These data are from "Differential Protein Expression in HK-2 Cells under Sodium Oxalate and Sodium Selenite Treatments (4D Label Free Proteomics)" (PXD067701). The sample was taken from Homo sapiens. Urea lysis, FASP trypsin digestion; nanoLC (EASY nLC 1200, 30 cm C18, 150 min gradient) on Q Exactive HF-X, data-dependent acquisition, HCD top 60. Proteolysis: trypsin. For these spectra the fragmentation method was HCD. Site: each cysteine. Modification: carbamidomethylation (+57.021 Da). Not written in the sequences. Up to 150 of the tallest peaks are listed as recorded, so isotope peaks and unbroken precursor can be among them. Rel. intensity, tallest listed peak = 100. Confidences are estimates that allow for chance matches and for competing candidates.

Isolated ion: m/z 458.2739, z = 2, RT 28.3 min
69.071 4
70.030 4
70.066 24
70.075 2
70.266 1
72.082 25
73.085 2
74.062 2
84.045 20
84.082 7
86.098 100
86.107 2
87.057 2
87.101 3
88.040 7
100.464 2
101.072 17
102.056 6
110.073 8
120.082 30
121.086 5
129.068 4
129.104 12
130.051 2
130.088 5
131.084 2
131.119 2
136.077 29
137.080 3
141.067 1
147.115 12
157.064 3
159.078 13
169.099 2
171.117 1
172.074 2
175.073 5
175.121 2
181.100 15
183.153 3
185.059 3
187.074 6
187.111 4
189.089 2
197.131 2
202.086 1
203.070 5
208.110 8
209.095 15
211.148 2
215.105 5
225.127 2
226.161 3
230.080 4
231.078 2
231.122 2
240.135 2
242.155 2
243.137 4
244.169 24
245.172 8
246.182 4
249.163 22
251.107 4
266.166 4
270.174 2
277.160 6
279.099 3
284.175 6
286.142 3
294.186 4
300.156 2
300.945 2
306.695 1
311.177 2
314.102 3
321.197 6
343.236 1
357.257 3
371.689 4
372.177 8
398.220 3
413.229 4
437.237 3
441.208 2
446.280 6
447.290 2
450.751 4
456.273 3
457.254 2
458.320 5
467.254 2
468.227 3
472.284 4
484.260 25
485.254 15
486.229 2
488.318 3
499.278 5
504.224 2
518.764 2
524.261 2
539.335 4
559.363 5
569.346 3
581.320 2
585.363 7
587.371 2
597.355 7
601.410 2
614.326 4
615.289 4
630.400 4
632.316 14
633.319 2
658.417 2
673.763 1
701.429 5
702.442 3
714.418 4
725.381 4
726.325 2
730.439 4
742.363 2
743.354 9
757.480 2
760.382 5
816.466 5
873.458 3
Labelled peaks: 175.121 = y1; 446.280 = y4; 559.363 = y5; 630.400 = y6; 701.429 = y7; 816.466 = y8; 215.105 = b2; 286.142 = b3; 306.695 = y6-H2O^2; 187.111 = a2; 72.082 = Imm-V; 86.098 = Imm-L/I; 88.040 = Imm-D; 73.085 = Imm-V M+1; 87.101 = Imm-L/I M+1
Peptide matches:
  VDAALSALR (0.80)